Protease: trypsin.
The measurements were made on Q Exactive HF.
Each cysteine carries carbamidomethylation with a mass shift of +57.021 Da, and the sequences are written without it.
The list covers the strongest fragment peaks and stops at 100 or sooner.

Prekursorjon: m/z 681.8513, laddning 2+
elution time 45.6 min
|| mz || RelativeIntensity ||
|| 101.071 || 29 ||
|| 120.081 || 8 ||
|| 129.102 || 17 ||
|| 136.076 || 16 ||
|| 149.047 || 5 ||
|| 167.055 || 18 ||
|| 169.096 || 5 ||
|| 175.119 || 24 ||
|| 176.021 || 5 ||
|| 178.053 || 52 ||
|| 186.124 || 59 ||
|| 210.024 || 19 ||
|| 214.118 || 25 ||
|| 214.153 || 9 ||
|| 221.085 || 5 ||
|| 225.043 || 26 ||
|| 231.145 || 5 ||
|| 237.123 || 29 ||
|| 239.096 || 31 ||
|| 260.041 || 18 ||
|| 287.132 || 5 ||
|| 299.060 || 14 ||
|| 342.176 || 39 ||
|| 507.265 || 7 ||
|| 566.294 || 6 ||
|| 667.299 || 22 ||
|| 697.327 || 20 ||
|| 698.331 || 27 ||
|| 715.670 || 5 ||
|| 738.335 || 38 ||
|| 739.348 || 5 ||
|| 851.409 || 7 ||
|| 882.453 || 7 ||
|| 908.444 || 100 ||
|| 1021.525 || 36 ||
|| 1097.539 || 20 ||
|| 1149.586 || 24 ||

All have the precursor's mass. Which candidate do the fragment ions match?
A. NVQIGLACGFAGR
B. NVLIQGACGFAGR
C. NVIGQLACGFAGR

A.

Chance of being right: 99%
Explained peaks:
101.071 imm Q
120.081 imm F
175.119 y1
186.124 a2
214.118 b2
342.176 b3
507.265 y5
667.299 y6
738.335 y7
851.409 y8
908.444 y9
1021.525 y10
1149.586 y11